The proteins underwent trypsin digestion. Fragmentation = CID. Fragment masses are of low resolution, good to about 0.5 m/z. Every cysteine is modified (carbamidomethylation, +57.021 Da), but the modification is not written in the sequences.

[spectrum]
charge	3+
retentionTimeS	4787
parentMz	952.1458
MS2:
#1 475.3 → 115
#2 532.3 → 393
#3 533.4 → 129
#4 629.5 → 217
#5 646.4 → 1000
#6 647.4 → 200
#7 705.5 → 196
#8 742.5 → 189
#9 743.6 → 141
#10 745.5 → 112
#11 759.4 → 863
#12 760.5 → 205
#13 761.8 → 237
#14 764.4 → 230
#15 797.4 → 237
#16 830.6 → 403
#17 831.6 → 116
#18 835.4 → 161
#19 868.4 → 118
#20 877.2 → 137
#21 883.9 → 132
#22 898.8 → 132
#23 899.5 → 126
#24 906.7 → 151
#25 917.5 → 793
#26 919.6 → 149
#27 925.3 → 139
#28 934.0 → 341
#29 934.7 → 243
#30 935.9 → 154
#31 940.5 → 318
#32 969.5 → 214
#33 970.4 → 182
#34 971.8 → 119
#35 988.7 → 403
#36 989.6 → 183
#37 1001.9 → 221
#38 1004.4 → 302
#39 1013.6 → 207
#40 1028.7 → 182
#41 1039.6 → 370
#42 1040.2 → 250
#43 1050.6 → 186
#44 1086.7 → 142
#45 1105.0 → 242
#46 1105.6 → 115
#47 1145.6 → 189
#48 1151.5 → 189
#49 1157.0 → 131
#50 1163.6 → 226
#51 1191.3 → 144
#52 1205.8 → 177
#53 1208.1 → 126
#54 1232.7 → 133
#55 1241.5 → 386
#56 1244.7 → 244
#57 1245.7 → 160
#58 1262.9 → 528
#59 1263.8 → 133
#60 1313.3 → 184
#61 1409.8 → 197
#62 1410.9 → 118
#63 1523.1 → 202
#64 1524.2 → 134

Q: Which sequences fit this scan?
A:
1. YATAEEVANTIVFLASDAASAINGTAQR (prob. 99%)

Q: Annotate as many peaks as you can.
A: 475.3 (y4) | 532.3 (y5) | 533.4 (y5+i) | 646.4 (y6) | 647.4 (y6+i) | 759.4 (y7) | 760.5 (y7+i) | 764.4 (b7) | 797.4 (b15^2 or y16^2) | 830.6 (y8) | 831.6 (y8+i) | 835.4 (b8) | 898.8 (b17^2) | 917.5 (y9) | 934.0 (b18^2) | 969.5 (b19^2) | 988.7 (y10) | 989.6 (y10+i) | 1004.4 (b20-H2O^2) | 1039.6 (b21-H2O^2) | 1050.6 (b10) | 1145.6 (b11-H2O) | 1163.6 (b11) | 1241.5 (b25^2) | 1244.7 (b12-H2O or y13-NH3) | 1262.9 (b12) | 1263.8 (b12+i) | 1409.8 (b13) | 1410.9 (b13+i)

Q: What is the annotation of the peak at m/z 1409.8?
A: m/z 1409.8 corresponds to b13, i.e. the first 13 residues (YATAEEVANTIVF), charge 1+.